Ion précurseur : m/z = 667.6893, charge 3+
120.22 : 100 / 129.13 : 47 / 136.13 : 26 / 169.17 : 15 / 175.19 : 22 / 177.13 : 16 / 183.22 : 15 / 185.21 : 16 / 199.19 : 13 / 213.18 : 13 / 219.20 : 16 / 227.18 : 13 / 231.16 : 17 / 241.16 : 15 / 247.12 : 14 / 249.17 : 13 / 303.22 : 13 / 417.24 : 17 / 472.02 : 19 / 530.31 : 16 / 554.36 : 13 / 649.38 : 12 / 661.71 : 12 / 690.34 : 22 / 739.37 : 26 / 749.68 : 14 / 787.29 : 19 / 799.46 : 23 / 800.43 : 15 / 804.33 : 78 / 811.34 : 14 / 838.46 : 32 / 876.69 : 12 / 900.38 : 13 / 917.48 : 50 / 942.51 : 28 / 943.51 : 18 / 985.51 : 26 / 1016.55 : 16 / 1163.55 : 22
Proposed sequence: no reliable match
Measured neutral mass: 2000.046 Da

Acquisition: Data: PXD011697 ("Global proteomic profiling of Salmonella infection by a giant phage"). Derived from Salmonella phage SPN3US. Conditions of this sample: material: cells; medium: M9CA medium with glucose. The proteins had been digested by trypsin. Instrument used: Orbitrap Fusion Lumos. Fragment masses are of low resolution, good to about 0.5 m/z.